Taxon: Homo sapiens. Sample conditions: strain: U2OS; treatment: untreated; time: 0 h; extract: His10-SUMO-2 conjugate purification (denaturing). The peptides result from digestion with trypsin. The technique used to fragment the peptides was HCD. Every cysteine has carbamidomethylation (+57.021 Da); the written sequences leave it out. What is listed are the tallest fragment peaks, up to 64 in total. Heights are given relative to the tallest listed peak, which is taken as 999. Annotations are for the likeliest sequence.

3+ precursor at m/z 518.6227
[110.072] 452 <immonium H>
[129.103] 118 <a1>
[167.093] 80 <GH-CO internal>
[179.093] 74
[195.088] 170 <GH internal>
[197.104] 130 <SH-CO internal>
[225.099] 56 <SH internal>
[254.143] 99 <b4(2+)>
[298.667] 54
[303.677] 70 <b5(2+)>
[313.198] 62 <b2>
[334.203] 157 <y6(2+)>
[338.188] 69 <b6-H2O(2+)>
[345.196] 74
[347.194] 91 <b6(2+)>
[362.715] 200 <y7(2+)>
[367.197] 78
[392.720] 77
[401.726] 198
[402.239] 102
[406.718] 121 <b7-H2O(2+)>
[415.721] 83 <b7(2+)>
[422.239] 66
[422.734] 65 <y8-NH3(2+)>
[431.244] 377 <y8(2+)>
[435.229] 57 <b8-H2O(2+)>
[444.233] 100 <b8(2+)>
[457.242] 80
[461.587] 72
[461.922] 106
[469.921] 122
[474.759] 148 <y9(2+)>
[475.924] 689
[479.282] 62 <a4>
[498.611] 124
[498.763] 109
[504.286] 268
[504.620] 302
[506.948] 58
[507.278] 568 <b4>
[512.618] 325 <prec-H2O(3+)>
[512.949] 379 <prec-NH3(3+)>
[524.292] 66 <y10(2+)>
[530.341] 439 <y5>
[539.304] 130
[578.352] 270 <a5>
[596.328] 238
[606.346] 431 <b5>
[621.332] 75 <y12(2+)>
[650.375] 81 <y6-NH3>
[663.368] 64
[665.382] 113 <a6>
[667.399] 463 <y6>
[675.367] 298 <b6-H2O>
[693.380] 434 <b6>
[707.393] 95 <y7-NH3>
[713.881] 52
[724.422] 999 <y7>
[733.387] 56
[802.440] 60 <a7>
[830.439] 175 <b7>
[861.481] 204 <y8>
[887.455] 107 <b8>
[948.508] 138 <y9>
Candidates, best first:
* (+43.01)-LRGHVSHGHGRIGK: confident, 99%
PTMs: carbamylation on the N-terminus | Bonds covered: 7 of 13 | From protein: Large ribosomal subunit protein uL15 (RPL27A, P46776) | Residues: 11-24 | Observed mass: 1552.846 Da | Residues whose order the peaks leave open: L1-R2, G3-H4, G10-K14